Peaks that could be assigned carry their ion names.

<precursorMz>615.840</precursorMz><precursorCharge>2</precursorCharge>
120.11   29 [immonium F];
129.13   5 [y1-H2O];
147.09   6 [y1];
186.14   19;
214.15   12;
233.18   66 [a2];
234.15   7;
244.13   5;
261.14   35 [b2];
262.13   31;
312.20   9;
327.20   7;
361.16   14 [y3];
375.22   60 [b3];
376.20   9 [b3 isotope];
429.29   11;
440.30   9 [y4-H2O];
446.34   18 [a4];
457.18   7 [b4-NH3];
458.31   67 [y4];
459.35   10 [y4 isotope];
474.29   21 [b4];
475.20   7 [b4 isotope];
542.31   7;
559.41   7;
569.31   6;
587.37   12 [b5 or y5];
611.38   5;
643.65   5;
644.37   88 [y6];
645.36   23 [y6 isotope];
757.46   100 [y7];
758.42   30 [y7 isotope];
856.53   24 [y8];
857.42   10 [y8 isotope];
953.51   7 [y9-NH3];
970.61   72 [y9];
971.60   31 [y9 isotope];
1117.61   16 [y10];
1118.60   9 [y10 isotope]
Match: IFNVLGEPVDK
Probability correct: 99%
Modifications: none; Molecular formula: C57H91N13O17; Monoisotopic mass: 1229.6656 Da; Share of listed intensity explained: 86%; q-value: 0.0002; Protein match: ATP synthase subunit beta (atpD, B8I579); Residues: 90-100; Residues whose order the peaks leave open: G6-E7, V9-D10

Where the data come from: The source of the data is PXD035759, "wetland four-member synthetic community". A four-species synthetic wetland community (cellulolytic fermenter, sulfate reducer, hydrogenotrophic and acetoclastic methanogens) was grown on cellulose for 7 days, with or without daily sulfate addition, to study cross-feeding and the response to sulfate intrusion. Experimental condition: organism: Ruminiclostridium cellulolyticum + Desulfovibrio vulgaris + Methanospirillum hungatei + Methanosaeta concilii; strain: H10 + Hildenborough + JF-1 + GP6; material: cells (quad-culture cell pellet); medium: modified VM medium with 10 g/L cellulose. The digesting enzyme was trypsin. Recorded with HCD fragmentation (instrument: LTQ Orbitrap Elite). Fragment masses are of low resolution, good to about 0.5 m/z.